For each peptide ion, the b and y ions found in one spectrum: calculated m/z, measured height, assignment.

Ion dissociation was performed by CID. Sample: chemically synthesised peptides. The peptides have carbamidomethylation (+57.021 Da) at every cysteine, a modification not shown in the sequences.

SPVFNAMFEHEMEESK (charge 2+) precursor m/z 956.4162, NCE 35
  (284.160, 25) = b3
  (363.187, 64) = y3
  (431.229, 66) = b4
  (492.230, 91) = y4
  (509.711, 6) = y8 2+
  (545.272, 68) = b5
  (580.763, 7) = b10 2+
  (583.245, 30) = y9 2+
  (616.309, 133) = b6
  (623.271, 236) = y5
  (645.285, 20) = b11 2+
  (648.765, 19) = y10 2+
  (684.284, 50) = y11 2+
  (710.805, 15) = b12 2+
  (741.305, 102) = y12 2+
  (747.349, 94) = b7
  (752.313, 245) = y6
  (775.326, 56) = b13 2+
  (814.840, 923) = y13 2+
  (839.847, 90) = b14 2+
  (864.374, 413) = y14 2+
  (883.363, 115) = b15 2+
  (889.372, 578) = y7
  (894.418, 73) = b8
  (912.900, 335) = y15 2+
  (1018.415, 465) = y8
  (1023.460, 100) = b9
  (1160.519, 196) = b10
  (1165.483, 999) = y9
  (1289.562, 290) = b11
  (1296.524, 868) = y10
  (1367.561, 547) = y11
  (1420.602, 233) = b12
  (1481.604, 579) = y12
  (1549.645, 316) = b13
  (1628.672, 428) = y13
  (1678.688, 422) = b14
  (1727.740, 105) = y14
  (1765.720, 90) = b15
  (1824.793, 1) = y15

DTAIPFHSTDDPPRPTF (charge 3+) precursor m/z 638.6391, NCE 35
  (217.082, 29) = b2
  (267.134, 5) = y2
  (288.119, 115) = b3
  (309.174, 4) = y5 2+
  (357.700, 115) = y6 2+
  (364.187, 11) = y3
  (401.203, 196) = b4
  (415.214, 13) = y7 2+
  (435.211, 5) = b8 2+
  (485.735, 9) = b9 2+
  (498.256, 18) = b5
  (520.288, 11) = y4
  (523.251, 9) = y9 2+
  (543.249, 30) = b10 2+
  (600.762, 73) = b11 2+
  (617.341, 129) = y5
  (645.324, 2) = b6
  (649.288, 37) = b12 2+
  (697.815, 8) = b13 2+
  (714.393, 174) = y6
  (757.357, 999) = y13 2+
  (775.865, 36) = b14 2+
  (782.383, 13) = b7
  (813.899, 150) = y14 2+
  (824.392, 12) = b15 2+
  (829.420, 29) = y7
  (849.418, 452) = y15 2+
  (869.415, 9) = b8
  (874.916, 87) = b16 2+
  (899.942, 7) = y16 2+
  (944.447, 13) = y8
  (970.463, 6) = b9
  (1045.495, 3) = y9
  (1085.490, 9) = b10
  (1132.527, 3) = y10
  (1200.517, 26) = b11
  (1269.586, 1) = y11

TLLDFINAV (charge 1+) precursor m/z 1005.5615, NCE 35
  (303.166, 8) = y3
  (328.223, 7) = b3
  (416.250, 16) = y4
  (443.250, 41) = b4
  (563.319, 33) = y5
  (590.318, 169) = b5
  (678.346, 41) = y6
  (703.403, 333) = b6
  (791.430, 71) = y7
  (817.445, 187) = b7
  (888.483, 999) = b8
  (904.514, 1) = y8

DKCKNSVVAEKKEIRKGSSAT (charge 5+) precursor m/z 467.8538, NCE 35
  (178.090, 3) = b4 3+
  (191.103, 15) = y2
  (216.104, 7) = b5 3+
  (236.133, 8) = y7 3+
  (244.129, 83) = b2
  (245.115, 30) = b6 3+
  (266.631, 45) = b4 2+
  (278.135, 11) = y3
  (278.138, 11) = b7 3+
  (311.160, 19) = b8 3+
  (323.652, 194) = b5 2+
  (353.696, 77) = y7 2+
  (359.540, 106) = y10 3+
  (365.167, 17) = y4
  (367.169, 50) = b6 2+
  (377.854, 38) = b10 3+
  (402.238, 999) = y11 3+
  (404.160, 122) = b3
  (410.238, 678) = y8 2+
  (416.703, 262) = b7 2+
  (422.188, 91) = y5
  (445.253, 888) = y12 3+
  (463.250, 13) = b12 3+
  (468.932, 3) = y13 3+
  (501.954, 295) = y14 3+
  (506.264, 680) = b13 3+
  (538.807, 294) = y10 2+
  (543.959, 163) = b14 3+
  (563.988, 324) = y16 3+
  (566.277, 484) = b10 2+
  (595.993, 69) = b15 3+
  (630.324, 94) = b11 2+
  (644.701, 128) = y18 3+
  (646.298, 88) = b5
  (657.698, 84) = b17 3+
  (667.375, 24) = y12 2+
  (694.372, 271) = b12 2+
  (698.044, 16) = y19 3+
  (706.384, 84) = y7
  (733.330, 17) = b6
  (739.399, 9) = b20 3+
  (740.742, 8) = y20 3+
  (752.428, 31) = y14 2+
  (815.435, 31) = b14 2+
  (832.398, 44) = b7
  (931.467, 8) = b8
  (957.533, 26) = b16 2+
  (1002.504, 1) = b9
  (1131.546, 5) = b10

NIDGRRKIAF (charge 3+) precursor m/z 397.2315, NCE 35
  (166.086, 148) = y1
  (228.134, 67) = b2
  (237.123, 26) = y2
  (317.705, 4) = y5 2+
  (343.161, 44) = b3
  (350.207, 6) = y3
  (356.696, 42) = b6 2+
  (400.183, 2) = b4
  (420.744, 13) = b7 2+
  (424.267, 320) = y7 2+
  (477.286, 42) = b8 2+
  (478.302, 16) = y4
  (481.780, 999) = y8 2+
  (512.804, 261) = b9 2+
  (538.322, 153) = y9 2+
  (556.284, 13) = b5
  (634.404, 3) = y5
  (962.553, 1) = y8

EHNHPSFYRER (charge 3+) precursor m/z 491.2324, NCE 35
  (152.584, 1) = y2 2+
  (175.119, 84) = y1
  (191.079, 3) = b3 2+
  (230.635, 3) = y3 2+
  (259.609, 1) = b4 2+
  (267.109, 88) = b2
  (304.162, 19) = y2
  (351.651, 1) = b6 2+
  (381.152, 28) = b3
  (425.186, 2) = b7 2+
  (429.217, 60) = y6 2+
  (460.263, 23) = y3
  (518.211, 23) = b4
  (584.768, 13) = b9 2+
  (603.294, 999) = y9 2+
  (615.263, 13) = b5
  (623.326, 15) = y4
  (649.289, 136) = b10 2+
  (671.824, 27) = y10 2+
  (702.295, 2) = b6
  (770.394, 11) = y5
  (849.364, 2) = b7
  (857.426, 17) = y6
  (954.479, 17) = y7
  (1091.538, 1) = y8
  (1168.528, 1) = b9

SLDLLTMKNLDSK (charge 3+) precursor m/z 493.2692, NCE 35
  (147.113, 13) = y1
  (175.090, 20) = y3 2+
  (201.123, 999) = b2
  (231.632, 9) = y4 2+
  (234.145, 502) = y2
  (288.653, 27) = y5 2+
  (316.150, 238) = b3
  (349.172, 37) = y3
  (352.701, 19) = y6 2+
  (418.221, 32) = y7 2+
  (429.234, 103) = b4
  (451.754, 45) = b8 2+
  (462.256, 38) = y4
  (468.745, 208) = y8 2+
  (508.776, 24) = b9 2+
  (525.287, 367) = y9 2+
  (542.318, 115) = b5
  (565.318, 33) = b10 2+
  (576.299, 156) = y5
  (581.829, 414) = y10 2+
  (622.831, 344) = b11 2+
  (643.366, 36) = b6
  (666.347, 31) = b12 2+
  (695.884, 171) = y12 2+
  (704.394, 41) = y6
  (774.407, 33) = b7
  (835.434, 14) = y7
  (902.502, 8) = b8
  (936.482, 14) = y8
  (1016.544, 16) = b9
  (1049.566, 3) = y9
  (1129.629, 1) = b10

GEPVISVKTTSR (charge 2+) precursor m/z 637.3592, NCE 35
  (187.071, 3) = b2
  (262.151, 4) = y2
  (284.124, 11) = b3
  (346.208, 2) = y6 2+
  (363.199, 12) = y3
  (383.193, 34) = b4
  (389.725, 2) = y7 2+
  (446.267, 58) = y8 2+
  (456.263, 7) = b9 2+
  (464.246, 67) = y4
  (496.277, 55) = b5
  (544.327, 999) = y10 2+
  (550.303, 5) = b11 2+
  (583.309, 19) = b6
  (592.341, 73) = y5
  (608.848, 36) = y11 2+
  (682.377, 18) = b7
  (691.410, 55) = y6
  (778.442, 212) = y7
  (810.472, 3) = b8
  (891.526, 104) = y8
  (911.520, 9) = b9
  (990.594, 15) = y9
  (1012.567, 4) = b10
  (1087.647, 36) = y10
  (1099.599, 4) = b11

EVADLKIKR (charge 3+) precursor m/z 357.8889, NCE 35
  (175.119, 20) = y1
  (229.118, 20) = b2
  (300.155, 4) = b3
  (303.214, 14) = y2
  (328.684, 4) = b6 2+
  (385.226, 3) = b7 2+
  (386.756, 428) = y6 2+
  (415.182, 36) = b4
  (416.298, 50) = y3
  (422.274, 999) = y7 2+
  (449.274, 12) = b8 2+
  (471.808, 9) = y8 2+
  (528.266, 1) = b5
  (544.393, 3) = y4
  (656.361, 1) = b6
  (657.477, 1) = y5
  (769.445, 1) = b7
  (772.504, 1) = y6

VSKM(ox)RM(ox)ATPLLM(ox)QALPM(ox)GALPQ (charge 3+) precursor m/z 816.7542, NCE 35
  (244.129, 51) = y2
  (315.203, 1) = b3
  (357.213, 8) = y3
  (383.191, 1) = b6 2+
  (428.250, 1) = y4
  (462.238, 1) = b4
  (469.233, 5) = b8 2+
  (485.272, 4) = y5
  (574.302, 4) = b10 2+
  (618.339, 2) = b5
  (630.844, 13) = b11 2+
  (632.307, 2) = y6
  (704.361, 9) = b12 2+
  (729.360, 42) = y7
  (765.375, 7) = b6
  (768.391, 41) = b13 2+
  (803.909, 6) = b14 2+
  (836.412, 2) = b7
  (842.444, 5) = y8
  (860.451, 51) = b15 2+
  (908.978, 2) = b16 2+
  (913.481, 2) = y9
  (937.459, 2) = b8
  (982.495, 7) = b17 2+
  (1011.006, 7) = b18 2+
  (1034.512, 3) = b9
  (1041.540, 3) = y10
  (1046.525, 62) = b19 2+
  (1067.530, 4) = y19 2+
  (1103.067, 999) = b20 2+
  (1131.578, 3) = y20 2+
  (1147.596, 1) = b10
  (1151.593, 28) = b21 2+
  (1175.094, 1) = y21 2+
  (1188.575, 2) = y11
  (1260.680, 3) = b11
  (1301.659, 1) = y12
  (1407.716, 1) = b12
  (1511.796, 3) = y14
  (1606.811, 1) = b14
  (1612.844, 1) = y15
  (1683.881, 1) = y16
  (1719.895, 1) = b15

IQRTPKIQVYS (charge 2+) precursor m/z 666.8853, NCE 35
  (242.150, 110) = b2
  (269.113, 45) = y2
  (362.727, 35) = b6 2+
  (368.182, 18) = y3
  (369.213, 6) = y6 2+
  (398.251, 164) = b3
  (419.269, 57) = b7 2+
  (468.263, 103) = y8 2+
  (483.298, 173) = b8 2+
  (496.240, 68) = y4
  (499.299, 304) = b4
  (532.832, 831) = b9 2+
  (546.314, 37) = y9 2+
  (596.352, 103) = b5
  (609.324, 31) = y5
  (610.343, 62) = y10 2+
  (614.364, 999) = b10 2+
  (724.446, 280) = b6
  (737.419, 13) = y6
  (834.472, 93) = y7
  (837.531, 394) = b7
  (935.520, 60) = y8
  (965.589, 202) = b8
  (1064.657, 50) = b9
  (1091.621, 50) = y9
  (1219.679, 3) = y10

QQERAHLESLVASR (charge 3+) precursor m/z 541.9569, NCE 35
  (167.098, 1) = y3 2+
  (175.119, 70) = y1
  (257.124, 28) = b2
  (262.151, 94) = y2
  (273.174, 10) = y5 2+
  (307.156, 12) = b5 2+
  (333.188, 331) = y3
  (375.686, 312) = b6 2+
  (381.211, 18) = y7 2+
  (386.167, 46) = b3
  (432.228, 999) = b7 2+
  (432.257, 999) = y4
  (437.753, 162) = y8 2+
  (496.749, 273) = b8 2+
  (506.283, 261) = y9 2+
  (541.801, 8) = y10 2+
  (542.268, 1) = b4
  (545.341, 80) = y5
  (596.807, 218) = b10 2+
  (613.305, 42) = b5
  (619.852, 150) = y11 2+
  (632.373, 879) = y6
  (646.341, 144) = b11 2+
  (681.860, 88) = b12 2+
  (684.373, 290) = y12 2+
  (725.376, 79) = b13 2+
  (748.402, 42) = y13 2+
  (750.364, 178) = b6
  (761.415, 804) = y7
  (863.448, 18) = b7
  (874.499, 279) = y8
  (992.491, 1) = b8
  (1011.558, 5) = y9